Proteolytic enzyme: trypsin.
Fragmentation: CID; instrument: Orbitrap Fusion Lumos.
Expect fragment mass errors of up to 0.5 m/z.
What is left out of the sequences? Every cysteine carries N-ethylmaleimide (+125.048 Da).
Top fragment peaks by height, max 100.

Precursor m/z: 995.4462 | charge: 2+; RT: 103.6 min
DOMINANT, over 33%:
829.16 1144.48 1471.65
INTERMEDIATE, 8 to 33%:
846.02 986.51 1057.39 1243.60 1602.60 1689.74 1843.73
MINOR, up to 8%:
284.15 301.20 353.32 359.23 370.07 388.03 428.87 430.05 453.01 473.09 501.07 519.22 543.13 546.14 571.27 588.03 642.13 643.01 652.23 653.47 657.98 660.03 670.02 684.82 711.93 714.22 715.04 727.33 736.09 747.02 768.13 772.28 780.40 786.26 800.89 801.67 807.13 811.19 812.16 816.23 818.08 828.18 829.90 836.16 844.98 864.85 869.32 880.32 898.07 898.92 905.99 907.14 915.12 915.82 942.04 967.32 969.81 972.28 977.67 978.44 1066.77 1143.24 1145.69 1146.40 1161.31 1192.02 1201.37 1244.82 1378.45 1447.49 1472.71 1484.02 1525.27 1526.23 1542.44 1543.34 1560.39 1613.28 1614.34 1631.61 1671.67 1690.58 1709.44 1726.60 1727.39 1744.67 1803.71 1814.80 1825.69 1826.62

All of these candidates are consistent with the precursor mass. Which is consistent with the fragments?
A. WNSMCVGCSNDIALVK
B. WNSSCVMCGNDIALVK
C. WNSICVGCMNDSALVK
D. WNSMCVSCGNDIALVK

Choice D, WNSMCVSCGNDIALVK.

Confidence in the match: confident, 99%
Annotation: 301.20 = b2 | 359.23 = y3 | 370.07 = b3-H2O | 388.03 = b3 | 430.05 = y4 | 501.07 = b4-H2O | 519.22 = b4 | 543.13 = y5 | 747.02 = b5 | 772.28 = y7 | 828.18 = b6-H2O | 829.16 = y8 or b6-NH3 | 986.51 = parent-H2O++ | 1057.39 = y9 | 1143.24 = b8-H2O | 1144.48 = y10 | 1243.60 = y11 | 1447.49 = b11 | 1471.65 = y12 | 1472.71 = y12 isotope | 1560.39 = b12 | 1602.60 = y13 | 1631.61 = b13 | 1671.67 = y14-H2O | 1689.74 = y14 | 1690.58 = y14 isotope | 1744.67 = b14 | 1825.69 = b15-H2O | 1843.73 = b15